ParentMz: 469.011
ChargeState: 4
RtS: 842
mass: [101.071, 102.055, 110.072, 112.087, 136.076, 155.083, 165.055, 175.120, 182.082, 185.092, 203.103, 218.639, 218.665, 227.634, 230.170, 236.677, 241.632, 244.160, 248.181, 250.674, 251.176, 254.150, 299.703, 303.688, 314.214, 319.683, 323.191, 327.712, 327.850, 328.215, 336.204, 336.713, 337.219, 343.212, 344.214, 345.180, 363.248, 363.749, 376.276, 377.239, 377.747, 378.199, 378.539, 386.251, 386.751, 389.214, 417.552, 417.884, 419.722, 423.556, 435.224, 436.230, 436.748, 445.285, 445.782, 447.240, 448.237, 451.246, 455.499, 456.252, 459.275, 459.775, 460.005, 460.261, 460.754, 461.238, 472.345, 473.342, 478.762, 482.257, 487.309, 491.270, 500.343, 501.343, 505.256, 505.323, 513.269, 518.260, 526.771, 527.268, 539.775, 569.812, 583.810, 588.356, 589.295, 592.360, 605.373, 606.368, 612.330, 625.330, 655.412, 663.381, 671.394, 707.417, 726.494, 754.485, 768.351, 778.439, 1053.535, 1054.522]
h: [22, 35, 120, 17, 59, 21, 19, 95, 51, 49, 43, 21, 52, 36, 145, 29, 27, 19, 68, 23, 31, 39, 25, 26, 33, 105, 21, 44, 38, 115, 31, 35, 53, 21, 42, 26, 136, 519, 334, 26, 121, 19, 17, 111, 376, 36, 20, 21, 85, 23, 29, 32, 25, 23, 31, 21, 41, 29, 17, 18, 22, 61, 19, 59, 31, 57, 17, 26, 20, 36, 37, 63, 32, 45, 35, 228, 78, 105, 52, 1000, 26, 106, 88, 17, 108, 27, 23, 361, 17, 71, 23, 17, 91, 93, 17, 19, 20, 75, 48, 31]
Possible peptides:
1. [TMT6plex]-RHDAETNITTEK[TMT6plex]	99%
Elemental formula: C73[13C]8H135N21[15N]2O27 | Explained intensity: 42% | Protein match: Kinesin-like protein KIF1A (Kif1a, F1M4A4) | Position in protein: 229-240 | Neutral mass: 1872.015 Da
Interpreted peaks: 102.055 (immonium E), 110.072 (immonium H), 112.087 (immonium R-NH3), 230.170 (whole tag), 244.160 (y2-H2O++), 303.688 (y3++), 319.683 (b3++), 376.276 (y1), 419.722 (b5++), 461.238 (b6-H2O++), 487.309 (y2-H2O), 505.323 (y2), 518.260 (b7-H2O++), 527.268 (b7++), 583.810 (b8++), 588.356 (y3-H2O), 606.368 (y3), 625.330 (b9-H2O++), 707.417 (y4), 1053.535 (b7)

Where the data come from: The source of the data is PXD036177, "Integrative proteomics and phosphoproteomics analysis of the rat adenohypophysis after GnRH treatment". The analysed material came from Rattus norvegicus. Conditions of this sample: material: adenohypophysis; multiplexed conditions: negative control and GnRH (gonadorelin) treated. Digestion enzyme: trypsin. Acquisition: HCD on Q Exactive HF.